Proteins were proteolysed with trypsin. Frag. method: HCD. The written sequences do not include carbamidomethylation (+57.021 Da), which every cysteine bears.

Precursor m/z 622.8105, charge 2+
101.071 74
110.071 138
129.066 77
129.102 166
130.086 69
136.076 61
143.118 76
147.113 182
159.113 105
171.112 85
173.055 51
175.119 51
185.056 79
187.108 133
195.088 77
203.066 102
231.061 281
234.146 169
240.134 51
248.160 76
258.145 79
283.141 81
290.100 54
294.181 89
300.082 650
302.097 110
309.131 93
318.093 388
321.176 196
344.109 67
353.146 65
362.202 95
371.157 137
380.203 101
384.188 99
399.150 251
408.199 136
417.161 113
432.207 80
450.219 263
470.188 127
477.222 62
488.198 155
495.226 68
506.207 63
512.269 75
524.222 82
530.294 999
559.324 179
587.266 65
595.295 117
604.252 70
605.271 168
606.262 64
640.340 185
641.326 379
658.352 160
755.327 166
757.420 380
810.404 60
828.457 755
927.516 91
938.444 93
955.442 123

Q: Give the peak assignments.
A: 530.294 is y5 | 828.457 is y8 | 300.082 is b3-H2O | 318.093 is b3 | 757.420 is y7 | 641.326 is y6-NH3 | 231.061 is b2 | 399.150 is b4-H2O | 640.340 is y6-H2O | 147.113 is y1 | 129.102 is y1-H2O | 658.352 is y6 | 488.198 is b5 | 187.108 is int. SV | 470.188 is b5-H2O | 417.161 is b4 | 159.113 is int. SV-CO | 203.066 is a2 | 384.188 is int. PANT | 362.202 is y3 | 927.516 is y9 | 171.112 is int. VA | 283.141 is int. PAN | 258.145 is int. SVA | 248.160 is y2 | 143.118 is int. VA-CO | 101.071 is imm. Q | 130.086 is y1-NH3 | 587.266 is b6 | 290.100 is a3 | 240.134 is int. SVA-H2O

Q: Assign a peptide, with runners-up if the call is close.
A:
1. DDSVAVQPANTK - 99%

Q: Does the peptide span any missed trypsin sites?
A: No site was missed.

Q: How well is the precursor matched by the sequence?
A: theoretical_mz=622.8095; error=+1.6 ppm.